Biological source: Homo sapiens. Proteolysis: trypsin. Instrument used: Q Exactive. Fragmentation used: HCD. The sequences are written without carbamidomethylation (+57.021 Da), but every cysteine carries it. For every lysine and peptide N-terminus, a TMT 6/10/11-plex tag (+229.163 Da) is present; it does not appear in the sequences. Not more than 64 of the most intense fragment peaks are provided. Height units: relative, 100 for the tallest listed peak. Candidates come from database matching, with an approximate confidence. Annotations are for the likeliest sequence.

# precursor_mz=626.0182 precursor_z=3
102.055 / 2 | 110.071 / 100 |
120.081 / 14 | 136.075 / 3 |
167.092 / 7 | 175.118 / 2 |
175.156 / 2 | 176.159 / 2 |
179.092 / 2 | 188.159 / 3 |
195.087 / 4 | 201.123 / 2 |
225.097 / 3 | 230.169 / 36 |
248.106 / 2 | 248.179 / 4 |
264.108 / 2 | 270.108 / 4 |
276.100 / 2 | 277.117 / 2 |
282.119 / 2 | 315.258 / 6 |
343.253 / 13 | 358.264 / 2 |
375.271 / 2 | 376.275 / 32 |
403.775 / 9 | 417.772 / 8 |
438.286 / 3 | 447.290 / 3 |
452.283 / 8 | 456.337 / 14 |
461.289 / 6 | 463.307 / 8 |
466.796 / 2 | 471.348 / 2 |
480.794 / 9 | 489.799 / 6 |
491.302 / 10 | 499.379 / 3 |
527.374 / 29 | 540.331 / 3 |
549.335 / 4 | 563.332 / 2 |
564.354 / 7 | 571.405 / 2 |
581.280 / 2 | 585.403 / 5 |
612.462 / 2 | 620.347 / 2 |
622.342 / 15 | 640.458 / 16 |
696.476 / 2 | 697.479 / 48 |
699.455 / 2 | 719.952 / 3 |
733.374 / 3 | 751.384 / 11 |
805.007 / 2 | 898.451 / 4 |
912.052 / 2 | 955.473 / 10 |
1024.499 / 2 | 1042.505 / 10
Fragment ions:
imm E	102.055
imm H	110.071
imm F	120.081
GH-CO internal	167.092
GH internal	195.087
HS internal	225.097
intact tag	230.169
GHS-H2O internal	264.108
FE internal	277.117
GHS internal	282.119
a1	315.258
b1	343.253
y1-H2O	358.264
y1	376.275
b6^2	417.772
b7-H2O^2	452.283
b2	456.337
b7^2	461.289
b8-H2O^2	480.794
b8^2	489.799
y2	491.302
a3	499.379
b3	527.374
b9^2	563.332
y8-H2O^2	581.280
a4	612.462
p-NH3^3	620.347
y3	622.342
b4	640.458
b5	697.479
y4-H2O	733.374
y4	751.384
y5	898.451
y6	955.473
y7-H2O	1024.499
y7	1042.505
ID: IIALGHSGFEMDK
Assignment confidence: high
Monoisotopic mass: 1875.0330 Da | Precursor error: -0.1 ppm | Share of listed intensity explained: 84% | Cleavages seen: 12 of 12 | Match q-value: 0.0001 | Protein: 5'-nucleotidase (NT5E, P21589) | Taxon: Homo sapiens | Neutral mass: 1875.033 Da